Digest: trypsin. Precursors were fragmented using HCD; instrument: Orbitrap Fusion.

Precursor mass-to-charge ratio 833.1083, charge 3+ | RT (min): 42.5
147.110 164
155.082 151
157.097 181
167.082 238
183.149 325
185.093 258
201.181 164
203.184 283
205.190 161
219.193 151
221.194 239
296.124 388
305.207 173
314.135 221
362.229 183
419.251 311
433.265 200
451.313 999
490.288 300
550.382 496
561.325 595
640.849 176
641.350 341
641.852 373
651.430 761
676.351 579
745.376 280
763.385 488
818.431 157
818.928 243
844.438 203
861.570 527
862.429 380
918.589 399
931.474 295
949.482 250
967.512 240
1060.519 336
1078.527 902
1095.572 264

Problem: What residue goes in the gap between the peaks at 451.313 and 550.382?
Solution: Spacing 99.069 -> valine (V), residue mass 99.068.

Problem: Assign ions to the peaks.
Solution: 155.082 is internal GP, 296.124 is internal SEP-H2O, 314.135 is internal SEP, 419.251 is b1, 451.313 is y1, 490.288 is b2, 550.382 is y2, 561.325 is b3, 651.430 is y3, 676.351 is b4, 745.376 is b5-H2O, 763.385 is b5, 818.431 is y13(2+), 818.928 is y13(2+) isotope, 844.438 is b6-H2O, 861.570 is y5, 918.589 is y6, 931.474 is b7-H2O, 949.482 is b7, 1060.519 is b8-H2O, 1078.527 is b8

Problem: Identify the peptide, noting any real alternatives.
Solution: [+304.2054]-NAADSVSEPSESTGPITVK[+304.2054] (confident)